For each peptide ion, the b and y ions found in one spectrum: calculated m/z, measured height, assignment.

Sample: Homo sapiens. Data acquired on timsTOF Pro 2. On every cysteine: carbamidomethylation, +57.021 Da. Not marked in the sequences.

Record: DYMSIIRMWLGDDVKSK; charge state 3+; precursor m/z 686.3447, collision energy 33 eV
279.098 43 b2
362.240 60 y3
431.237 52 y8^2
440.223 94 b7^2
461.308 54 y4
497.170 52 b4
576.335 32 y5
667.848 11 y11^2
691.362 23 y6
724.390 80 y12^2
741.349 42 b12^2
748.384 67 y7
780.932 34 y13^2
824.448 88 y14^2
861.468 69 y8
879.439 44 b7
889.968 100 y15^2
971.500 44 y16^2
1010.480 26 b8
1047.547 38 y9
1178.587 51 y10
1196.559 48 b9

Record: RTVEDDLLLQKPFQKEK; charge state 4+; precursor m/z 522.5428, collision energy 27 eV
357.224 68 b3
404.250 71 y3
486.267 65 b4
573.338 100 y9^2
601.294 68 b5
629.880 57 y10^2
679.377 13 y5
686.422 43 y11^2
716.321 64 b6
776.430 12 y6
778.428 37 b13^2
801.448 50 y13^2
829.405 27 b7
865.970 58 y14^2
904.525 33 y7
915.504 42 y15^2
942.489 29 b8

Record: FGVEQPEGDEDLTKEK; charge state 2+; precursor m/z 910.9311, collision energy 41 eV
304.166 100 b3
505.298 10 y4
561.267 68 b5
618.382 61 y5
733.409 82 y6
1034.500 34 y9
1260.595 48 y11
1316.564 23 b12
1417.612 65 b13

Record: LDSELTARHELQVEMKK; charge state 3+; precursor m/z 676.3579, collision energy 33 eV
229.118 40 b2
275.208 49 y2
316.150 23 b3
406.248 22 y3
445.193 79 b4
512.265 47 b9^2
535.291 19 y4
558.277 5 b5
571.305 68 y9^2
576.786 33 b10^2
633.328 56 b11^2
634.359 29 y5
684.874 46 y11^2
697.357 28 b12^2
730.362 16 b7
735.398 100 y12^2
746.891 4 b13^2
762.418 77 y6
791.940 49 y13^2
811.413 82 b14^2
856.462 52 y14^2
875.502 29 y7
876.933 50 b15^2
899.978 86 y15^2
940.980 12 b16^2
957.491 99 y16^2
1023.522 28 b9

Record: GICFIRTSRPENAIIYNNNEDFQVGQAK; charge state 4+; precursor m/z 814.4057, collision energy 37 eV
346.208 48 y3
389.216 38 y7^2
403.230 100 y4
502.298 65 y5
546.293 45 b9^2
630.357 20 y6
751.880 35 b13^2
777.425 36 y7
808.422 62 b14^2
864.964 32 b15^2
892.452 72 y8
946.496 56 b16^2
1003.517 55 b17^2
1021.495 48 y9
1060.539 29 b18^2
1117.560 27 b19^2
1135.538 34 y10
1239.595 20 b21^2
1249.581 3 y11
1363.624 15 y12